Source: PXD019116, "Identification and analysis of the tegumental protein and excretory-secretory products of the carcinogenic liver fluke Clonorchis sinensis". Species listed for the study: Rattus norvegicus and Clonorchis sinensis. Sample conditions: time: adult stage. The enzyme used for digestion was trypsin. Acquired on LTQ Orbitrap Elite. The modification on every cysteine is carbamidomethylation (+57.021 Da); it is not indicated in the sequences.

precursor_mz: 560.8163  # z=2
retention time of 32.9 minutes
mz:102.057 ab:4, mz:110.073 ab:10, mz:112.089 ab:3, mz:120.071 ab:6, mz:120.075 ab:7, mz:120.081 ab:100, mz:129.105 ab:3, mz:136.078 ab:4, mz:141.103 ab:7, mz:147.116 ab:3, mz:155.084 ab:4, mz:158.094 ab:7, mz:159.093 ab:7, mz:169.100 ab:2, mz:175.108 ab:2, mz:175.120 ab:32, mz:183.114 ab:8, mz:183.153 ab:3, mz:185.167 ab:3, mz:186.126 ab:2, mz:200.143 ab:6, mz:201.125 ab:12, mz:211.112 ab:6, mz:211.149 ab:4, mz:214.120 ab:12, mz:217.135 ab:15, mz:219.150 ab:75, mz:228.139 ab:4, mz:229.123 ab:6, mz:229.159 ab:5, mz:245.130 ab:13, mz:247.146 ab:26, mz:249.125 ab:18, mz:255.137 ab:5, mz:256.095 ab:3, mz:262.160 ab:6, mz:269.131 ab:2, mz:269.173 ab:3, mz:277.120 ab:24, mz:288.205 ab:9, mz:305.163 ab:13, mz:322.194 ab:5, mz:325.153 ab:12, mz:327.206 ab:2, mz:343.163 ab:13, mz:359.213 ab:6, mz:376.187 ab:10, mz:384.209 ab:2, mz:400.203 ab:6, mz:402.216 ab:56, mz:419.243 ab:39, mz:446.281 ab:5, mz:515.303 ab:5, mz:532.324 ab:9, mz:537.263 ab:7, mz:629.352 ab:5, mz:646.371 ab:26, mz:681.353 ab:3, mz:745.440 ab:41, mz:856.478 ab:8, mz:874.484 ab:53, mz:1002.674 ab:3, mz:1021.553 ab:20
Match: VFEVNLPFR (0.99)
Molecular formula: C54H81N13O13; Mass error: +9.2 ppm; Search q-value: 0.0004; Order taken from the database: P7-F8
Ion assignments: 102.057: imm E; 112.089: imm R-NH3; 120.081: imm F; 158.094: y1-NH3; 175.120: y1; 186.126: internal VN-CO; 214.120: internal VN; 217.135: internal PF-CO; 219.150: a2; 245.130: internal PF; 247.146: b2; 249.125: internal FE-CO; 277.120: internal FE; 305.163: y2-NH3; 325.153: internal EVN-H2O; 327.206: internal VNL; 343.163: internal EVN; 376.187: b3; 402.216: y3-NH3; 419.243: y3; 515.303: y4-NH3; 532.324: y4; 646.371: y5; 745.440: y6; 856.478: y7-H2O; 874.484: y7; 1021.553: y8